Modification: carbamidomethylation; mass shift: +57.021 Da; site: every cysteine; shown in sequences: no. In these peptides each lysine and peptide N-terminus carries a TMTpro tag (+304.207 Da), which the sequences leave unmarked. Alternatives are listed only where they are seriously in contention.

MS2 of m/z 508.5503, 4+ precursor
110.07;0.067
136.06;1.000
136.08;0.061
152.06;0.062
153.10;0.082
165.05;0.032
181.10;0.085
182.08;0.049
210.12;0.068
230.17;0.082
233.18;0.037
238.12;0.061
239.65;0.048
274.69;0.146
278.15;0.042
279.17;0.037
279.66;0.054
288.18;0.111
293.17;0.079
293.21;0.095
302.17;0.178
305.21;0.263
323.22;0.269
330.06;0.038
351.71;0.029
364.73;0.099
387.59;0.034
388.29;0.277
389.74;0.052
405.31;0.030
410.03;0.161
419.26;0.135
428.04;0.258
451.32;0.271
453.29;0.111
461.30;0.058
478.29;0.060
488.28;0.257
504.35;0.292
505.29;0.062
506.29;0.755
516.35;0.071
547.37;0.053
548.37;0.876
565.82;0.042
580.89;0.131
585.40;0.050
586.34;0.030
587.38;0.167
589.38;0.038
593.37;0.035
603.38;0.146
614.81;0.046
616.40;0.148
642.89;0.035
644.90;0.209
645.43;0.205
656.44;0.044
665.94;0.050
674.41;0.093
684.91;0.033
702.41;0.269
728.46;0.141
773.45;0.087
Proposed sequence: NSPVAKT[Phospho]PPK (0.99)
Calculated monoisotopic mass: 2030.1747 Da
Error: -1.3 ppm
Share of listed intensity explained: 55%
Protein's organism: Mus musculus
Fragment annotation:
y2(2+)	274.69
cleaved tag	305.21
y3(2+)	323.22
y4-98(2+)	364.73
b1	419.26
y1	451.32
a2	478.29
b2-18	488.28
internal AK	504.35
b2	506.29
y2	548.37
y5-98(2+)	580.89
b6(2+)	603.38
y6-98(2+)	616.40
b7-98(2+)	644.90
y3	645.43
y7-98(2+)	665.94
a4	674.41
b4	702.41
y4-98	728.46
b5	773.45

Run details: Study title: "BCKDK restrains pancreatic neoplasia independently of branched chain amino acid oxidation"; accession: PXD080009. The sample derives from Mus musculus. Cleaved with trypsin. Mass spectrometer: Orbitrap Fusion Lumos. Fragmentation method: HCD.